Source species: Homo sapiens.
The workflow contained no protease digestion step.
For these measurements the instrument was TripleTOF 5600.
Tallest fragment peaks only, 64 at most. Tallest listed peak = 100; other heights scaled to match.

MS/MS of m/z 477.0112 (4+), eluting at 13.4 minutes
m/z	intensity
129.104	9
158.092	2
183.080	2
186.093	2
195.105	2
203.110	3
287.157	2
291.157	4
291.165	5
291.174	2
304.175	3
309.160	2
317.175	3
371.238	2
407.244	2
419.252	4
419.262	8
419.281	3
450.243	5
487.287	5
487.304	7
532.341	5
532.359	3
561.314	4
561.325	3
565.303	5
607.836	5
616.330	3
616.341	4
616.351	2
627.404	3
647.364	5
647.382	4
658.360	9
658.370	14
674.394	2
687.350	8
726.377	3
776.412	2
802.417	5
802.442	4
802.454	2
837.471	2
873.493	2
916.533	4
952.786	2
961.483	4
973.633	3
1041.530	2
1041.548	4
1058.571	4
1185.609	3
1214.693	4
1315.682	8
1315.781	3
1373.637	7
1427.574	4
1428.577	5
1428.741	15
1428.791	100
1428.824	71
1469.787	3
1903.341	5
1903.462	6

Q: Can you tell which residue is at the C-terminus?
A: The residue is lysine (K).

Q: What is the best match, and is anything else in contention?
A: FREKLQAANAEDIKSGK
ID confidence: 0.99
Alternatives: none in contention

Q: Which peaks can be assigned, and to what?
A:
ion	m/z
y1-H2O	129.104
b12++	687.350
y4	419.262
y3	291.165
b10++	565.303
y6	647.364
y5	532.341
b9-NH3	1041.548
b9	1058.571
b4	561.314
y9	961.483
b2	304.175
y12++	616.330
b6	802.454
b5	674.394
y7	776.412
b7	873.493
b2-NH3	287.157

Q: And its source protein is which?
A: Nucleobindin-1 (NUCB1, Q02818), residues 68 to 84.

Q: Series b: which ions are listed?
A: b2, b4, b5, b6, b7, b9, b10 and b12.